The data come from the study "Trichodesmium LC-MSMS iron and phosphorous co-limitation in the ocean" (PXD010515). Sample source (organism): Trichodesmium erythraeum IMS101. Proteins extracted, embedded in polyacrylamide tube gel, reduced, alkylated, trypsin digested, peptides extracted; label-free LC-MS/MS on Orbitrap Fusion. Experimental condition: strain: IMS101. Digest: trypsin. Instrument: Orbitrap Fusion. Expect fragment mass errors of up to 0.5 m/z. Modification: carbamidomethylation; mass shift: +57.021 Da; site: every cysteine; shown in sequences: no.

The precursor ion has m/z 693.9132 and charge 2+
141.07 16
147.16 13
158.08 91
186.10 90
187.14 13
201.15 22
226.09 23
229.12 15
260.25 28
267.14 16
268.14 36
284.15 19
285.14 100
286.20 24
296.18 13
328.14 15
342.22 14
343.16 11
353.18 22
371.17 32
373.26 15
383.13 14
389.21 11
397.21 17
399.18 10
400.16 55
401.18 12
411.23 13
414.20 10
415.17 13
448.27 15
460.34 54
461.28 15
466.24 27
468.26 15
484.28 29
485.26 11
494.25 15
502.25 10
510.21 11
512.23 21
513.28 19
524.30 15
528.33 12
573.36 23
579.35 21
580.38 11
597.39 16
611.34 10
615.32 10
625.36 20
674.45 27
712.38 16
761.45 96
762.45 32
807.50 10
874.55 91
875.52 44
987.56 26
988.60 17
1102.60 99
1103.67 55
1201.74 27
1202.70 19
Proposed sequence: NAVDILSTISILK [confident]
Molecular formula: C62H111N15O20; Precursor error: -0.8 ppm; Explained intensity: 65%; Bond coverage: 11 of 12; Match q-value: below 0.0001; Protein: Methylglyoxal synthase (mgsA, Q10YJ6); Residues: 9-21
Assignments: y1 (147.16), a2 (158.08), b2 (186.10), y2 (260.25), b3-H2O (267.14), b3-NH3 (268.14), b3 (285.14), y3 (373.26), b4-NH3 (383.13), b4 (400.16), b4 isotope (401.18), y4 (460.34), y4 isotope (461.28), b5 (513.28), y5 (573.36), y6 (674.45), y7 (761.45), y7 isotope (762.45), y8 (874.55), y8 isotope (875.52), y9 (987.56), y9 isotope (988.60), y10 (1102.60), y10 isotope (1103.67), y11 (1201.74), y11 isotope (1202.70)